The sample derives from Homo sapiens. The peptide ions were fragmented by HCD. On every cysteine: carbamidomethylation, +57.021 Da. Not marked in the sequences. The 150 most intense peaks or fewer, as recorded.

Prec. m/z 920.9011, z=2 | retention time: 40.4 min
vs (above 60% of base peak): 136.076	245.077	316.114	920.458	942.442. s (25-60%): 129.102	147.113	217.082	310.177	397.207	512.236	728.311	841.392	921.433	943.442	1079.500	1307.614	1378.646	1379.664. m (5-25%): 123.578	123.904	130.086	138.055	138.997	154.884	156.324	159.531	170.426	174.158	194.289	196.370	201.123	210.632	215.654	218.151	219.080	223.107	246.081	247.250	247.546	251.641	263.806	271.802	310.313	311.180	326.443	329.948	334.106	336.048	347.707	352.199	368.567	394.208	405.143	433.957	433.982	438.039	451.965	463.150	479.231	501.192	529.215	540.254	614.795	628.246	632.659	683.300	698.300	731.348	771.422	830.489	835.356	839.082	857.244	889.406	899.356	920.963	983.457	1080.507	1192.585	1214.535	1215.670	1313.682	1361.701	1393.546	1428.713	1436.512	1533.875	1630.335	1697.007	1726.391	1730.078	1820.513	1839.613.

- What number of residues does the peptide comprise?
  16 residues in total.

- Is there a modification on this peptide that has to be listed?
  Yes, modified as follows: oxidation on M4.

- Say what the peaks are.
  129.102 = y1-H2O, 130.086 = y1-NH3, 136.076 = Imm-Y, 147.113 = y1, 201.123 = int. LS, 217.082 = a2, 219.080 = int. AM[+15.9949], 245.077 = b2, 246.081 = b2 isotope, 310.177 = y2, 311.180 = y2 isotope, 316.114 = b3, 334.106 = int. M[+15.9949]AD, 352.199 = int. LHT, 397.207 = y3, 405.143 = int. AM[+15.9949]AD, 463.150 = b4, 512.236 = y4, 540.254 = y9++, 698.300 = b7-CH4SO, 728.311 = y6, 835.356 = b8-CH4SO, 841.392 = y7, 899.356 = b8, 942.442 = y8, 943.442 = y8 isotope, 1079.500 = y9, 1080.507 = y9 isotope, 1192.585 = y10, 1307.614 = y11, 1378.646 = y12

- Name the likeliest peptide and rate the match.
  DEAM[+15.9949]ADLHTLSEDSYK - 99%

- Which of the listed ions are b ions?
  b2, b3, b4 and b8.